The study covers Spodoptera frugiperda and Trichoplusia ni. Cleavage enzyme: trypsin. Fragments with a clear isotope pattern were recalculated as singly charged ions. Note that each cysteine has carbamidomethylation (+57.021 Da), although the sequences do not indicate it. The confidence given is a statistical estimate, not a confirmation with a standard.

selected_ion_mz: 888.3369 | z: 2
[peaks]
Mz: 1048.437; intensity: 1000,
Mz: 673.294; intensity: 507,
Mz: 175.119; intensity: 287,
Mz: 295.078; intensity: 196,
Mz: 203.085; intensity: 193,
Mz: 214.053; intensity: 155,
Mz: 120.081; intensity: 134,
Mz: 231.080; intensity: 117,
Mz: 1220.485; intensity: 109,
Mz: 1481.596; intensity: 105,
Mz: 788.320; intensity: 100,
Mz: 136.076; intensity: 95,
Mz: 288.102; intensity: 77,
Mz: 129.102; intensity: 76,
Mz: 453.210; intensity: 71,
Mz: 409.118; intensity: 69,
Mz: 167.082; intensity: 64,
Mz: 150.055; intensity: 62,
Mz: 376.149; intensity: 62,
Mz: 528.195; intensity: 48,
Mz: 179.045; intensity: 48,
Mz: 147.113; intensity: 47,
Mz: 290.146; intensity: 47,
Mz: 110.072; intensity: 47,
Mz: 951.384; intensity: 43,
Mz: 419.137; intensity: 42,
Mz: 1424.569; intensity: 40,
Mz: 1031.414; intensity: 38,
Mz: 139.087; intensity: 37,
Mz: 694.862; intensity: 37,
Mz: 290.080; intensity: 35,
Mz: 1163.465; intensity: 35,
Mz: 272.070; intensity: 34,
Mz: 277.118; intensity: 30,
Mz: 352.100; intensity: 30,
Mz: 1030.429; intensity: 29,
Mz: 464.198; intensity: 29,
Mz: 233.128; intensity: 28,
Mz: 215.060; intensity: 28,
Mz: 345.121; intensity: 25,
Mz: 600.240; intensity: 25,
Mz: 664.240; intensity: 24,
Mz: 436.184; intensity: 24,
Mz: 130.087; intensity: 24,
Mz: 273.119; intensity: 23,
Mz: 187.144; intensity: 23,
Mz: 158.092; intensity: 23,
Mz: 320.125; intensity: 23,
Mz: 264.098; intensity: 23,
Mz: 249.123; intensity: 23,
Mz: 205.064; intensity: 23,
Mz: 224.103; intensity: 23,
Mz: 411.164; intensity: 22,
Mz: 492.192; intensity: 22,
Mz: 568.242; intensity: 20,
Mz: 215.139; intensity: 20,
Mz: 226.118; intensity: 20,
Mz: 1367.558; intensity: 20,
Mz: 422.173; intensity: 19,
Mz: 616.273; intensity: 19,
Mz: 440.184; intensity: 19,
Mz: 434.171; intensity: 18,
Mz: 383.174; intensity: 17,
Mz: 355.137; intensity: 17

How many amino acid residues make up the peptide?
Length: 15 residues.

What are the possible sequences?
M[+15.9949]M[+15.9949]GGFGDPYDGYYDR
Posterior probability: 0.99

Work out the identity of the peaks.
175.119 [y1] | 290.146 [y2] | 453.210 [y3] | 616.273 [y4] | 673.294 [y5] | 788.320 [y6] | 951.384 [y7] | 1048.437 [y8] | 1163.465 [y9] | 1220.485 [y10] | 1367.558 [y11] | 1424.569 [y12] | 1481.596 [y13] | 295.078 [b2] | 352.100 [b3] | 409.118 [b4] | 158.092 [y1-NH3] | 273.119 [y2-NH3] | 436.184 [y3-NH3] | 1030.429 [y8-H2O] | 1031.414 [y8-NH3] | 231.080 [b2-CH4SO] | 288.102 [b3-CH4SO] | 345.121 [b4-CH4SO] | 492.192 [b5-CH4SO] | 664.240 [b7-CH4SO] | 205.064 [internal-M[+15.9949]G] | 320.125 [internal-FGD] | 376.149 [internal-DPY] | 120.081 [immonium F] | 136.076 [immonium Y]

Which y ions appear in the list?
y1, y2, y3, y4, y5, y6, y7, y8, y9, y10, y11, y12 and y13.